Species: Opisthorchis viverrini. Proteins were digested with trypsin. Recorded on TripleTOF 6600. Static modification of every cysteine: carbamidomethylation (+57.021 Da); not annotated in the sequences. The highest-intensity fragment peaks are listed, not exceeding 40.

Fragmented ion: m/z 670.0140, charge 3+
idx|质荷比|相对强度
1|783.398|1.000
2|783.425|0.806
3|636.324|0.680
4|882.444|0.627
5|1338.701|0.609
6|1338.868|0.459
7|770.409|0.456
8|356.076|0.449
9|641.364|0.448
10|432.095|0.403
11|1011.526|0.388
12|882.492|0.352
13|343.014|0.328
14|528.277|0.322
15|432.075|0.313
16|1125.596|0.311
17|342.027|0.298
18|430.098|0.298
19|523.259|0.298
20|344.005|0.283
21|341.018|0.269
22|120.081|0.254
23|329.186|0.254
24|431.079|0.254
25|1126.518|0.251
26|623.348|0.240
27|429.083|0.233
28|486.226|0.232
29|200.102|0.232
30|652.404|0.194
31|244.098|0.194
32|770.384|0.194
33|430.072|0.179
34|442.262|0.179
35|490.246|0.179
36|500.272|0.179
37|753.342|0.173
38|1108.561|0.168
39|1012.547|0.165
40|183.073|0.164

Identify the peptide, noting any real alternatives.
#1 AQTNLIELNEVFLNDFK | 99%

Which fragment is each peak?
imm(F) = 120.081, b2-NH3 = 183.073, b2 = 200.102, int. TNL = 329.186, int. TNLI = 442.262, int. ELNE = 486.226, y4 = 523.259, b5 = 528.277, b6-H2O = 623.348, y5 = 636.324, b6 = 641.364, b7 = 770.409, y6 = 783.398, y7 = 882.492, y8 = 1011.526, b10-H2O = 1108.561, y9 = 1125.596

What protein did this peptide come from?
26S proteasome non-ATPase regulatory subunit 13 (T265_02379, A0A074ZW28), residues 55 to 71.